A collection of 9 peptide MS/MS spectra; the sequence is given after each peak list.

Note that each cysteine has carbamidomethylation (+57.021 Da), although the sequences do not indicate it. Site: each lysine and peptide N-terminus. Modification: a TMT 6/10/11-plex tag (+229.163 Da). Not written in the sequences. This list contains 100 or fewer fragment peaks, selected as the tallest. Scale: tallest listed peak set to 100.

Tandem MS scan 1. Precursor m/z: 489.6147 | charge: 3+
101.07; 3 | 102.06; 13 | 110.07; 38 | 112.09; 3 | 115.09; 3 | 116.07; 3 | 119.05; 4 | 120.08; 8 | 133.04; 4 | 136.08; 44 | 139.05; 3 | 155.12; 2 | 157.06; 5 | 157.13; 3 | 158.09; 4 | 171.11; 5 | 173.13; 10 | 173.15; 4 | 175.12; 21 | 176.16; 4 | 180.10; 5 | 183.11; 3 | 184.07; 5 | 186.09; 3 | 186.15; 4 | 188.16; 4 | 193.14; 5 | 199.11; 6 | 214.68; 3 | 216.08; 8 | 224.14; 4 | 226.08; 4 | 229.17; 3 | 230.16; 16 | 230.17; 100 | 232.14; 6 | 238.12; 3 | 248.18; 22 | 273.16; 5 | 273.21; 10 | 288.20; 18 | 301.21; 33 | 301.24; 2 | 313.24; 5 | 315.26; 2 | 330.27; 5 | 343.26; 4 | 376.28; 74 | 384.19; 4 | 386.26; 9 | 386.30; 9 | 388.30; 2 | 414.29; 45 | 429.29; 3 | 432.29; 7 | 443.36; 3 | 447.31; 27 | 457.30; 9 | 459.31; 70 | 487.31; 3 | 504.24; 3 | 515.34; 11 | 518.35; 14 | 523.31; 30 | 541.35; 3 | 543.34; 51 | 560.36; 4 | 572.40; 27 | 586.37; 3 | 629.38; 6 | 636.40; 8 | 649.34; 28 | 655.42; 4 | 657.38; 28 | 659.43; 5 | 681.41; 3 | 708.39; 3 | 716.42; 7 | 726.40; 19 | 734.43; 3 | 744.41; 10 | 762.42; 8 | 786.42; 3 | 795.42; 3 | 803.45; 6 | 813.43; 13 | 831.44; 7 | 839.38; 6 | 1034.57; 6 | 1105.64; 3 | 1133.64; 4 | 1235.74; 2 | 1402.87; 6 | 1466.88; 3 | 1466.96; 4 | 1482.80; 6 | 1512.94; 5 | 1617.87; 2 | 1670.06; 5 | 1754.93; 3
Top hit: ALENSSLM(+15.99)K, probability 0.99
Marked peaks: 102.06 [Imm-E], 230.17 [whole tag], 273.21 [a1+], 301.21 [b1+], 376.28 [y1+], 386.30 [a2+], 414.29 [b2+], 459.31 [y2-CH4SO+], 515.34 [a3+], 523.31 [y2+], 543.34 [b3+], 572.40 [y3-CH4SO+], 629.38 [a4+], 636.40 [y3+], 657.38 [b4+], 659.43 [y4-CH4SO+], 716.42 [a5+], 726.40 [b5-H2O+], 744.41 [b5+], 803.45 [a6+], 813.43 [b6-H2O+], 831.44 [b6+]

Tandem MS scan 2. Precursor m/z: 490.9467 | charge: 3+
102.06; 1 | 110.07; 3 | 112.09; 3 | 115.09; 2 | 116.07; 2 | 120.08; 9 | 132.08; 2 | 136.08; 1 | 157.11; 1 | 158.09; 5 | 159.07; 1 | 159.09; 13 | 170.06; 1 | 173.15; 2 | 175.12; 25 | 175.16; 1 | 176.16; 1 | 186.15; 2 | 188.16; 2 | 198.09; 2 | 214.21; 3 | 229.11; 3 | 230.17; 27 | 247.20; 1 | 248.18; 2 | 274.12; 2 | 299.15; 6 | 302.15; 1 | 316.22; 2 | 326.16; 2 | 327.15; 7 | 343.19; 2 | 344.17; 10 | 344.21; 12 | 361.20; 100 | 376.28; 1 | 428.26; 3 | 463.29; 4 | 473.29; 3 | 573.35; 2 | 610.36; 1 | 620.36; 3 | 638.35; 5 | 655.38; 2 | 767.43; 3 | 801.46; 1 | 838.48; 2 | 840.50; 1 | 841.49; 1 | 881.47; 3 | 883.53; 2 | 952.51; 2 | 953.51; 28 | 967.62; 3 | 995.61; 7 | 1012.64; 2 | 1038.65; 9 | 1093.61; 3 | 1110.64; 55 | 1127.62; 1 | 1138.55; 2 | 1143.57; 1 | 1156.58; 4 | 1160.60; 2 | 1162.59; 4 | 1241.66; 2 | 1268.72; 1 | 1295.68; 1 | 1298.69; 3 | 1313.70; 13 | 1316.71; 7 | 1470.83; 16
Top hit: NFFKDWR, probability 0.98
Marked peaks: 112.09 [Imm-R-NH3], 120.08 [Imm-F], 157.11 [y1-H2O+], 158.09 [y1-NH3+], 159.09 [Imm-W], 175.12 [y1+], 230.17 [whole tag], 316.22 [a1+], 343.19 [y2-H2O+], 344.17 [y2-NH3+], 344.21 [b1+], 361.20 [y2+], 463.29 [a2+], 473.29 [int KD], 610.36 [a3+], 620.36 [int FKD], 638.35 [b3+], 767.43 [int FFKD], 967.62 [a4+], 995.61 [b4+], 1093.61 [b5-NH3+], 1110.64 [b5+], 1127.62 [y6+], 1470.83 [p+]

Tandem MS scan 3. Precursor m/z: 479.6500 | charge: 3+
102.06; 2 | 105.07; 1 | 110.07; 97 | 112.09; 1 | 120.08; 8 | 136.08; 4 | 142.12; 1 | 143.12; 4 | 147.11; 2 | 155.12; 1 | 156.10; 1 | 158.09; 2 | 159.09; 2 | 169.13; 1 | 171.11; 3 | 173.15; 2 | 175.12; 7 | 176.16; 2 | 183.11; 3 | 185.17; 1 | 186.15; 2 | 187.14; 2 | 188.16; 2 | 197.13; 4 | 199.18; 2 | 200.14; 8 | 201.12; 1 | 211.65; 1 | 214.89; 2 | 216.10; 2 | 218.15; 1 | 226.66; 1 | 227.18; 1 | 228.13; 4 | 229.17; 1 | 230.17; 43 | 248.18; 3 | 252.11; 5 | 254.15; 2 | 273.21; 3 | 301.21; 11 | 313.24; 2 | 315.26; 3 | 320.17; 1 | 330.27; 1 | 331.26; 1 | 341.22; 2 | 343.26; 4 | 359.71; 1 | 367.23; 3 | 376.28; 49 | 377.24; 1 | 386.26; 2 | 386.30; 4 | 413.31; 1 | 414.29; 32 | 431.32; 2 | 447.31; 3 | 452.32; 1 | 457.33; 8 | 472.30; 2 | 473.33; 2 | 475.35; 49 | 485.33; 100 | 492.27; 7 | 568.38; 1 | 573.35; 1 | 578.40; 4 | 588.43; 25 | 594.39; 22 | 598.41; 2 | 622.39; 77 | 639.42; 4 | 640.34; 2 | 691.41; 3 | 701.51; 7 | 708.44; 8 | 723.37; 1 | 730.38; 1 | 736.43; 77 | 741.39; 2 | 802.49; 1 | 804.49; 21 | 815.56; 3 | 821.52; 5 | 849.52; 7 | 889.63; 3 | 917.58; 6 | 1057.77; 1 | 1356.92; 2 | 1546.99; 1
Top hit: ALAHNLLVK, probability 0.99
Marked peaks: 110.07 [Imm-H], 199.18 [int LL-CO], 200.14 [int NL-CO], 227.18 [int LL], 228.13 [int NL], 230.17 [whole tag], 252.11 [int HN], 273.21 [a1+], 301.21 [b1+], 341.22 [int NLL], 359.71 [b5-H2O++], 376.28 [y1+], 386.30 [a2+], 414.29 [b2+], 457.33 [a3+], 475.35 [y2+], 485.33 [b3+], 588.43 [y3+], 594.39 [a4+], 622.39 [b4+], 701.51 [y4+], 708.44 [a5+], 736.43 [b5+], 815.56 [y5+], 821.52 [a6+], 849.52 [b6+]

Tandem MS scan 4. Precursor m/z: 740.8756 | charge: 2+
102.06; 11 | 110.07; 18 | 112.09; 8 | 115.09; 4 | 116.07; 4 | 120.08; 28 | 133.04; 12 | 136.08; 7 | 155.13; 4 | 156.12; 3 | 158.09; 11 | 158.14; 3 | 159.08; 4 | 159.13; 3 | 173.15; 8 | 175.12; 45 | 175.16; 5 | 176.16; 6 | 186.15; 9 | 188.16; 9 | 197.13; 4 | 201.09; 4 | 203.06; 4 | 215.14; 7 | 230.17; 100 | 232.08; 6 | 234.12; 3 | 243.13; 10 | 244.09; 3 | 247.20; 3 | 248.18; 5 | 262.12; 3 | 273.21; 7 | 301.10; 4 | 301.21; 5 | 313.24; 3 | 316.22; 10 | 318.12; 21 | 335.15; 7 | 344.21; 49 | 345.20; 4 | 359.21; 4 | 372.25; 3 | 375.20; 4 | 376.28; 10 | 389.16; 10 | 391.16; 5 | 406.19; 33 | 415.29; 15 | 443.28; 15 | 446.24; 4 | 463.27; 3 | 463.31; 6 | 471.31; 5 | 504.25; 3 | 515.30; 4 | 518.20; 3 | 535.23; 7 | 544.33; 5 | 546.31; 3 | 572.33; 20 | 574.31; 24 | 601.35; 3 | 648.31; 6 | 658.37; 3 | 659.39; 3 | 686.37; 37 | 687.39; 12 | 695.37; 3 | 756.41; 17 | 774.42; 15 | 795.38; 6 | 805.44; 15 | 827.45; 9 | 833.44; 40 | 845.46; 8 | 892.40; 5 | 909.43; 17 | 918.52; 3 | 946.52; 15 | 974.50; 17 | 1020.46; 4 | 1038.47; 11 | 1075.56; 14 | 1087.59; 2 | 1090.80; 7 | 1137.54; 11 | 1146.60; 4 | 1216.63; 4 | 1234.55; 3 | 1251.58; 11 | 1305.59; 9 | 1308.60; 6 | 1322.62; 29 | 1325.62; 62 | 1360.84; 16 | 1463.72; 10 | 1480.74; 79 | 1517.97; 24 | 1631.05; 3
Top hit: NVENFLEACR, probability 0.99
Marked peaks: 102.06 [Imm-E], 112.09 [Imm-R-NH3], 120.08 [Imm-F], 133.04 [Imm-C(cam)], 158.09 [y1-NH3+], 175.12 [y1+], 230.17 [whole tag], 316.22 [a1+], 318.12 [y2-NH3+], 335.15 [y2+], 344.21 [b1+], 375.20 [int NFL], 389.16 [y3-NH3+], 391.16 [int ENF], 406.19 [y3+], 415.29 [a2+], 443.28 [b2+], 504.25 [int ENFL], 518.20 [y4-NH3+], 535.23 [y4+], 544.33 [a3+], 572.33 [b3+], 648.31 [y5+], 658.37 [a4+], 686.37 [b4+], 795.38 [y6+], 805.44 [a5+], 833.44 [b5+], 892.40 [y7-NH3+], 909.43 [y7+], 918.52 [a6+], 946.52 [b6+], 1020.46 [y8-H2O+], 1038.47 [y8+], 1075.56 [b7+], 1137.54 [y9+], 1146.60 [b8+], 1480.74 [p+]

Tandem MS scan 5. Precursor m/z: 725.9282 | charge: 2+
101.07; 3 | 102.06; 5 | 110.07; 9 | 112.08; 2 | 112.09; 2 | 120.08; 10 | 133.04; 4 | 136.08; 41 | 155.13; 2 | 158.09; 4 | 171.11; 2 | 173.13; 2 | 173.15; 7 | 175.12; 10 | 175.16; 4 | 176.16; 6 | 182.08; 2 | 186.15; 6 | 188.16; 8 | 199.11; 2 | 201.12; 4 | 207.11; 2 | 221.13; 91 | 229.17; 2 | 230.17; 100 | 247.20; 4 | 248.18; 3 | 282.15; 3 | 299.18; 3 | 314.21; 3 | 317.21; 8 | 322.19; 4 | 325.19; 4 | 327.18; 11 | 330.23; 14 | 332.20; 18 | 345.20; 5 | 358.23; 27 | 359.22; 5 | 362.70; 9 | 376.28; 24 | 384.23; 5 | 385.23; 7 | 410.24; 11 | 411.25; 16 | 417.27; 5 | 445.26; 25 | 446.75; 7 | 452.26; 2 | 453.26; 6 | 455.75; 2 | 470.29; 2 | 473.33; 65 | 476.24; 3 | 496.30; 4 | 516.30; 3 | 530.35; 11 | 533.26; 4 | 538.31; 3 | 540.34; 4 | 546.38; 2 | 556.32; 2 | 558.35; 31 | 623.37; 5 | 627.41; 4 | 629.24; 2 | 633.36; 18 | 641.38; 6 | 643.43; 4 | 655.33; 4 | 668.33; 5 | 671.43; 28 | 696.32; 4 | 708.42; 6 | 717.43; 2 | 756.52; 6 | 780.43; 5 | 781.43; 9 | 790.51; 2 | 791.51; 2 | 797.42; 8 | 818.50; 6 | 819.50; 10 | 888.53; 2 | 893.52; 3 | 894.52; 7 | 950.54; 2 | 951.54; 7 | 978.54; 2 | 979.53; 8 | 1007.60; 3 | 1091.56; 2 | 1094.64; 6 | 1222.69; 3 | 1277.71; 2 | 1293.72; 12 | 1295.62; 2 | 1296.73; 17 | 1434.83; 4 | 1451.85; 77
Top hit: QSLLFCPK, probability 0.99
Marked peaks: 101.07 [Imm-Q], 120.08 [Imm-F], 133.04 [Imm-C(cam)], 230.17 [whole tag], 314.21 [int SLL], 330.23 [a1+], 358.23 [b1+], 376.28 [y1+], 417.27 [a2+], 445.26 [b2+], 473.33 [y2+], 530.35 [a3+], 538.31 [y7-H2O++], 540.34 [b3-H2O+], 558.35 [b3+], 633.36 [y3+], 643.43 [a4+], 671.43 [b4+], 780.43 [y4+], 790.51 [a5+], 818.50 [b5+], 893.52 [y5+], 950.54 [a6+], 978.54 [b6+]

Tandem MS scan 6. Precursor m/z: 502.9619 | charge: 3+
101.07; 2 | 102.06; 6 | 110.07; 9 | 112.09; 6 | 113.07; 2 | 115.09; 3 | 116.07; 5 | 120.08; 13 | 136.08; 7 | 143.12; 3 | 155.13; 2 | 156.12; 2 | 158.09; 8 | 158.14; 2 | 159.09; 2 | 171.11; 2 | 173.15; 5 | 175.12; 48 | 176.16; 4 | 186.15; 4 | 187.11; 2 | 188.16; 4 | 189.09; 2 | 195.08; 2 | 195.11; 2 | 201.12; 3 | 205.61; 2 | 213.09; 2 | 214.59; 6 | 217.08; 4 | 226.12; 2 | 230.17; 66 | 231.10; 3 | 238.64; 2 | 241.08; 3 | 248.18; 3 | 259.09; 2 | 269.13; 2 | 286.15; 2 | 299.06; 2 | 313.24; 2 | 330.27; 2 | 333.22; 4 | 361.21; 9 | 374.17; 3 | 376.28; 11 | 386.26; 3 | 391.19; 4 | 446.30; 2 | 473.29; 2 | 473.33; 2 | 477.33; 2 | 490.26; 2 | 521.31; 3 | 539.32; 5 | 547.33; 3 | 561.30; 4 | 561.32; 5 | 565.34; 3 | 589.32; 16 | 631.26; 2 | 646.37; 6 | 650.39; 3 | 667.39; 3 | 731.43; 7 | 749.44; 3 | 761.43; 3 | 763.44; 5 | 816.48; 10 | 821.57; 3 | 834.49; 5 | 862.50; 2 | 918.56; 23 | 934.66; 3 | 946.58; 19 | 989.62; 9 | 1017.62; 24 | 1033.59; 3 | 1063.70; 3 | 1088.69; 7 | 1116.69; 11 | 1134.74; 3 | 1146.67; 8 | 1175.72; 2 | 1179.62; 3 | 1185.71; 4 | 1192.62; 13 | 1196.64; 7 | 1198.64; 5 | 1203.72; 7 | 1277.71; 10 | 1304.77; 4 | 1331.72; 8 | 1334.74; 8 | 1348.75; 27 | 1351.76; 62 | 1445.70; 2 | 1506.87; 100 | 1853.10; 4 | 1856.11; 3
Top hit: MLDKAVSER, probability 0.99
Marked peaks: 102.06 [Imm-E], 112.09 [Imm-R-NH3], 158.09 [y1-NH3+], 175.12 [y1+], 230.17 [whole tag], 286.15 [y2-H2O+], 333.22 [a1+], 361.21 [b1+], 374.17 [y3-NH3+], 391.19 [y3+], 446.30 [a2+], 490.26 [y4+], 561.30 [y5+], 589.32 [b3+], 918.56 [y6+], 946.58 [b4+], 989.62 [a5+], 1017.62 [b5+], 1033.59 [y7+], 1088.69 [a6+], 1116.69 [b6+], 1146.67 [y8+], 1175.72 [a7+], 1185.71 [b7-H2O+], 1203.72 [b7+], 1506.87 [p+]

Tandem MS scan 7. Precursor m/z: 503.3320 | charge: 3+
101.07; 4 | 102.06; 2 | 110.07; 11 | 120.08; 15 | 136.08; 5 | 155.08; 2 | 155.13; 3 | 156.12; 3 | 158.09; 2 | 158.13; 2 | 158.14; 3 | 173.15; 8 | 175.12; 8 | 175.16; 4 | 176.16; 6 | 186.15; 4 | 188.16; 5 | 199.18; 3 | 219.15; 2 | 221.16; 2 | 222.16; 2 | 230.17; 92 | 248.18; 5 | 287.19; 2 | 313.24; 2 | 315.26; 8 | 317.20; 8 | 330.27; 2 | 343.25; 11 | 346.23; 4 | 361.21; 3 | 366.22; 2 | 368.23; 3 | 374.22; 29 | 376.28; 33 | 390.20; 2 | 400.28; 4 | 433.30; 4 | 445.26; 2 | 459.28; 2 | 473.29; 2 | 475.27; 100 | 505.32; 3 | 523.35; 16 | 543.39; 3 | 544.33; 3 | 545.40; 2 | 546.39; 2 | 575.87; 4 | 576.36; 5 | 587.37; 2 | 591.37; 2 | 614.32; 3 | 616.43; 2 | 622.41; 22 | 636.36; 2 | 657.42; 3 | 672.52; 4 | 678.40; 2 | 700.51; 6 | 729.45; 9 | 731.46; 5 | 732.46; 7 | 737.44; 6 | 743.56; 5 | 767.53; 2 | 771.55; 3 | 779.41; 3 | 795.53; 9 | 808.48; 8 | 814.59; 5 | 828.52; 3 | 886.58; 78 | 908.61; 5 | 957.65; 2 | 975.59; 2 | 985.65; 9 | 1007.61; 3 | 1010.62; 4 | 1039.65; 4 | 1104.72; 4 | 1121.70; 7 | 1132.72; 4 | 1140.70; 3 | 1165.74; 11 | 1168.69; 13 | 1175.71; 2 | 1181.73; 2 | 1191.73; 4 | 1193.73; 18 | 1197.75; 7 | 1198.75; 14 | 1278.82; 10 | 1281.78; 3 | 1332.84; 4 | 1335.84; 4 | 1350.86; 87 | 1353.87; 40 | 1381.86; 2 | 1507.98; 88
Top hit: LKADVFK, probability 0.99
Marked peaks: 120.08 [Imm-F], 230.17 [whole tag], 315.26 [a1+], 343.25 [b1+], 376.28 [y1+], 523.35 [y2+], 544.33 [int KAD], 622.41 [y3+], 672.52 [a2+], 700.51 [b2+], 737.44 [y4+], 743.56 [a3+], 771.55 [b3+], 808.48 [y5+], 886.58 [b4+], 957.65 [a5+], 985.65 [b5+], 1104.72 [a6+], 1132.72 [b6+], 1165.74 [y6+], 1507.98 [p+]

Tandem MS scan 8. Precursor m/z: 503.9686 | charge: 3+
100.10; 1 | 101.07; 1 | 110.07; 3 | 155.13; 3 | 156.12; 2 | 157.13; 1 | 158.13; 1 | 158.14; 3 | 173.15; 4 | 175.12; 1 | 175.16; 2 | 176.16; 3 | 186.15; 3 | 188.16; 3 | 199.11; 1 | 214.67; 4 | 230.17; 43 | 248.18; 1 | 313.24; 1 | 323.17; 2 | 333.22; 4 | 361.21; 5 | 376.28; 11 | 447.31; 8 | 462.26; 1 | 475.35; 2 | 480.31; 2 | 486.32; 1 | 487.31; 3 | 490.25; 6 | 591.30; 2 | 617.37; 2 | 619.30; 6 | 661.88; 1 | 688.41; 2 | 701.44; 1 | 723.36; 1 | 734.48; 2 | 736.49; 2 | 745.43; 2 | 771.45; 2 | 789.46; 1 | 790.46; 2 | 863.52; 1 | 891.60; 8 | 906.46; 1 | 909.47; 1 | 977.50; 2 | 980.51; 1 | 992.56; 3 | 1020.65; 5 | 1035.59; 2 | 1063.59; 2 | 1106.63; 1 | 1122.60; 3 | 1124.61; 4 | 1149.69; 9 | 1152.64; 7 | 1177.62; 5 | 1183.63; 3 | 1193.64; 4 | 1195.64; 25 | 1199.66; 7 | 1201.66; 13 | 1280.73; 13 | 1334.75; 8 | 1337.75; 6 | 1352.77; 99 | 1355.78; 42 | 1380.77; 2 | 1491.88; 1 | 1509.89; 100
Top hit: MEESKAK, probability 0.90
Marked peaks: 230.17 [whole tag], 333.22 [a1+], 361.21 [b1+], 376.28 [y1+], 447.31 [y2+], 462.26 [a2+], 490.25 [b2+], 591.30 [a3+], 619.30 [b3+], 891.60 [y4+], 1020.65 [y5+], 1035.59 [a5+], 1063.59 [b5+], 1149.69 [y6+], 1509.89 [p+]

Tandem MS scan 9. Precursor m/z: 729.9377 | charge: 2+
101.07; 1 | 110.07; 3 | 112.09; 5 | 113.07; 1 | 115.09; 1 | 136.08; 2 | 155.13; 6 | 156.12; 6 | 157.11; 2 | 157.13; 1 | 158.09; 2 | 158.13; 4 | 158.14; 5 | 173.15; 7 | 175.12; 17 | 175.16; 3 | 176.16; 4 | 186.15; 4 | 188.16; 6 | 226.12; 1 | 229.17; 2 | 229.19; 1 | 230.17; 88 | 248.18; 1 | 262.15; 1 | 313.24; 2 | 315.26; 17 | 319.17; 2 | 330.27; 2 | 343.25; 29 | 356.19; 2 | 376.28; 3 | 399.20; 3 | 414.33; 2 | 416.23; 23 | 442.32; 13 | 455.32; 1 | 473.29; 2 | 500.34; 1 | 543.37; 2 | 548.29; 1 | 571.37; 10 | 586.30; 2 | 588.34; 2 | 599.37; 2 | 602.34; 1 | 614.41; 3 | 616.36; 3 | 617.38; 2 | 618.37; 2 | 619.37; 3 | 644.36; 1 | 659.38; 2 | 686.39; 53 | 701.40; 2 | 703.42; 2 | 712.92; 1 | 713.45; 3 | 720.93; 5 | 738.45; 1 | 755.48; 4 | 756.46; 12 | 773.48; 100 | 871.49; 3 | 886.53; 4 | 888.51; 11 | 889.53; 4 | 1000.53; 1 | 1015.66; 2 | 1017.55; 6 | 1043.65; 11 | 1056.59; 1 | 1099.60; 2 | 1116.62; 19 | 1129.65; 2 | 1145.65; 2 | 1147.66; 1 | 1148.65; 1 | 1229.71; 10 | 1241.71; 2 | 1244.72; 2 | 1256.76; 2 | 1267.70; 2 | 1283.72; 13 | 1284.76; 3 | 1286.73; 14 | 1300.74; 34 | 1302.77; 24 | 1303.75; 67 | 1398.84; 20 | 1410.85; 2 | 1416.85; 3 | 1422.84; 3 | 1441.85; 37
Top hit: LVEDKPGSR, probability 0.99
Marked peaks: 112.09 [Imm-R-NH3], 157.11 [y1-H2O+], 158.09 [y1-NH3+], 175.12 [y1+], 230.17 [whole tag], 262.15 [y2+], 315.26 [a1+], 319.17 [y3+], 343.25 [b1+], 399.20 [y4-NH3+], 414.33 [a2+], 416.23 [y4+], 442.32 [b2+], 455.32 [int KP], 473.29 [int DK], 543.37 [a3+], 571.37 [b3+], 599.37 [b7++], 602.34 [int EDK], 686.39 [b4+], 701.40 [int VEDK], 720.93 [p-H2O++], 755.48 [y5-H2O+], 756.46 [y5-NH3+], 773.48 [y5+], 871.49 [y6-NH3+], 888.51 [y6+], 1000.53 [y7-NH3+], 1015.66 [a5+], 1017.55 [y7+], 1043.65 [b5+], 1099.60 [y8-NH3+], 1116.62 [y8+], 1256.76 [a8+], 1284.76 [b8+]

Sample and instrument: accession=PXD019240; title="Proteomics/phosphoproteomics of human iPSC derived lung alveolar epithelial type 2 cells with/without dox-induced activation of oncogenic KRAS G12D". The sample was sourced from Homo sapiens. Tryptic digestion, TMT 10-plex labelling of eight samples, pooling, basic reversed-phase HPLC into 12 fractions; each fraction analysed directly for proteome and after phosphopeptide enrichment; HCD on Q Exactive HF-X; MaxQuant/Andromeda peak lists. The proteins underwent trypsin digestion. What were the spectra measured on? Q Exactive HF-X. Charge deconvolution was applied to those fragments whose charge was readable.